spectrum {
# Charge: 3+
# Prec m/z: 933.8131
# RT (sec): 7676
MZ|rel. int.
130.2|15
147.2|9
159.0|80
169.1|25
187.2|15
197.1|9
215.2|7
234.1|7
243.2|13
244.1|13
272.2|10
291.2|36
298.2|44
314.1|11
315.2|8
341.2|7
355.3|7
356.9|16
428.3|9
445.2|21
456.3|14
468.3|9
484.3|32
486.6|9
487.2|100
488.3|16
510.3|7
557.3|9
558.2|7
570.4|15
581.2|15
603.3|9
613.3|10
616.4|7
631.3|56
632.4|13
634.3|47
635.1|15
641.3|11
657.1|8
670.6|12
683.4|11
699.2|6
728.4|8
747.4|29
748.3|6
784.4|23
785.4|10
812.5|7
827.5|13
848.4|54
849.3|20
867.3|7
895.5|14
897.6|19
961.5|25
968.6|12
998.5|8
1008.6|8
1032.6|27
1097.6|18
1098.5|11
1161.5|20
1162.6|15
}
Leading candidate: GEPAEFPVN[Deamidated]GVIAGWIEALTLM[Oxidation]PVGSK
Match probability: 0.35
Other possibilities: anything else, 0.65
Explained peaks: 487.2 (y5); 159.0 (imm. W); 631.3 (b6); 848.4 (y8); 634.3 (y6); 291.2 (y3); 484.3 (b5); 747.4 (y7); 1032.6 (y10); 961.5 (y9); 849.3 (y8+i); 1161.5 (y11); 488.3 (y5+i); 1162.6 (y11+i); 635.1 (y6+i); 187.2 (b2); 244.1 (y5²⁺); 632.4 (b6+i); 827.5 (b8); 670.6 (b14²⁺); 613.3 (b6-H2O); 603.3 (a6); 728.4 (b7); 355.3 (b4); 616.4 (y6-H2O); 234.1 (y2); 748.3 (y7+i)

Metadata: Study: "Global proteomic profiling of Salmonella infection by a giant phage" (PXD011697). Derived from Salmonella phage SPN3US. Recorded for this sample: material: cells; medium: M9CA medium with glucose. Proteolytic enzyme: trypsin. Instrument used: Orbitrap Fusion Lumos. Low-resolution MS/MS; allow 0.5 m/z on fragment masses.